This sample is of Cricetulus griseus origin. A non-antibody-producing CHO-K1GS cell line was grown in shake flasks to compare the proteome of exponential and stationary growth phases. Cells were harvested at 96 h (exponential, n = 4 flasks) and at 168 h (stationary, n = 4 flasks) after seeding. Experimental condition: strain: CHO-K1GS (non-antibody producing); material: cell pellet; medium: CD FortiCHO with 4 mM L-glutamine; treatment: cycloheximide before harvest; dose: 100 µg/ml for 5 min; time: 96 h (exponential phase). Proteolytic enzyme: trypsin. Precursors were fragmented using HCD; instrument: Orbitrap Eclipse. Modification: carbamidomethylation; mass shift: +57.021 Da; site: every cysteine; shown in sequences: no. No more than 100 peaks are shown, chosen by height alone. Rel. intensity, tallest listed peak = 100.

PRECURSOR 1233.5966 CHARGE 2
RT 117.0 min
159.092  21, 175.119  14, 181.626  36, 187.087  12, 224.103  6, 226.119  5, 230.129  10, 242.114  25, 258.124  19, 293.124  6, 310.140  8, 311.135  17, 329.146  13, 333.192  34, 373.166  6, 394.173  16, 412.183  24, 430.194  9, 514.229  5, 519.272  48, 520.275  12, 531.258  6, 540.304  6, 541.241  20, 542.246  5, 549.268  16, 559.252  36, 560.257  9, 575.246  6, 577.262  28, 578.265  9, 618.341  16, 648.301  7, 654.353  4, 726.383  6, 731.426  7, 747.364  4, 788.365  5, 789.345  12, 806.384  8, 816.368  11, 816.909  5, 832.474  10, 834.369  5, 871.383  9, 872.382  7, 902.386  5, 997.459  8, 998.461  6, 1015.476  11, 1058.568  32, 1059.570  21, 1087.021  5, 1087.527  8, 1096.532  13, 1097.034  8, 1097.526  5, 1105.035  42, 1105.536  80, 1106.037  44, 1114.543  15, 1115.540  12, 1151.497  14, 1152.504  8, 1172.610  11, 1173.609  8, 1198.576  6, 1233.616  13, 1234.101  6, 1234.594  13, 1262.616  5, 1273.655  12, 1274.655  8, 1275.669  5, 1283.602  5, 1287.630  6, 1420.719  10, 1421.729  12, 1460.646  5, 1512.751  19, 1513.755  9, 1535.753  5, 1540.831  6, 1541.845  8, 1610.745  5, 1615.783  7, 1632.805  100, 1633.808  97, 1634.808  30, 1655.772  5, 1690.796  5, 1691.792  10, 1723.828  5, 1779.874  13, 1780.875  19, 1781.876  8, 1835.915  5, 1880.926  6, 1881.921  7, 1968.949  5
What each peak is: imm. W = 159.09; int. PGS-18 = 224.10; a2 = 230.13; int. PGS = 242.11; b2 = 258.12; int. PGSS = 329.15; y2 = 333.19; int. PGSST = 430.19; y3 = 519.27; y3+i = 520.28; int. PETLV = 540.30; int. PDFTN = 575.25; int. PGSSTF = 577.26; int. PGSSTF+i = 578.27; y4 = 618.34; int. PETLVW = 726.38; y5 = 731.43; b8-18 = 816.37; y13^2 = 816.91; y6 = 832.47; y8 = 1058.57; y8+i = 1059.57; y19^2 = 1105.04; y19^2+i = 1105.54; y19^2+2i = 1106.04; y9 = 1172.61; y9+i = 1173.61; y10 = 1273.66; y10+i = 1274.66; y10+2i = 1275.67; y11 = 1420.72; y11+i = 1421.73; y12 = 1535.75; y13-17 = 1615.78; y13 = 1632.81; y13+i = 1633.81; y13+2i = 1634.81; y14 = 1779.87; y14+i = 1780.88; y14+2i = 1781.88; y15 = 1880.93; y15+i = 1881.92
ID: AWPGSSTFPDFTNPETLVWWK
Est. probability: 0.99
Chemical formula: C119H160N26O32 | Calculated mass: 2465.1692 Da | Bonds covered: 14 of 20 | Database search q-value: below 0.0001 | Stretches of unproven order: A1-W2, P3-S6, P14-E15, W20-K21